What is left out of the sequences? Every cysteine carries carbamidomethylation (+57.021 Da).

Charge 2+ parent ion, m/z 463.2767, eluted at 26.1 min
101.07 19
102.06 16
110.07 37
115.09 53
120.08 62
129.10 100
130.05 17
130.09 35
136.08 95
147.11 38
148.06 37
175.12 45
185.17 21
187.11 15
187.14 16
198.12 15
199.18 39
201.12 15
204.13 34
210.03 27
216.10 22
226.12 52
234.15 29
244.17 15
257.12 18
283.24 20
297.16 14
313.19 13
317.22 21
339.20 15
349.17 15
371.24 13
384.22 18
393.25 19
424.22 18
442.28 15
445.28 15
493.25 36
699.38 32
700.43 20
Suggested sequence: PQAALGALGK - 99%
Mods: none; Elemental formula: C41H72N12O12; Monoisotopic mass: 924.5393 Da; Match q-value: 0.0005; Species: Mus musculus
Fragment matches:
mz,ion
129.10,y1-H2O
226.12,b2
147.11,y1
130.09,y1-NH3
204.13,y2
317.22,y3
700.43,y8
101.07,Q immonium
384.22,QAAL internal
445.28,y5
187.11,y2-NH3
198.12,a2
297.16,b3
313.19,AALG internal

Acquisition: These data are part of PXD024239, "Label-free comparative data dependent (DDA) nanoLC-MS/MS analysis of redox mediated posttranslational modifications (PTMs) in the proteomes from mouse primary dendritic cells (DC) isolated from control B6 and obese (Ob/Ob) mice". Organism(s): Mus musculus. Digestion protease: trypsin. The mass spectrometer used for acquisition was Q Exactive HF.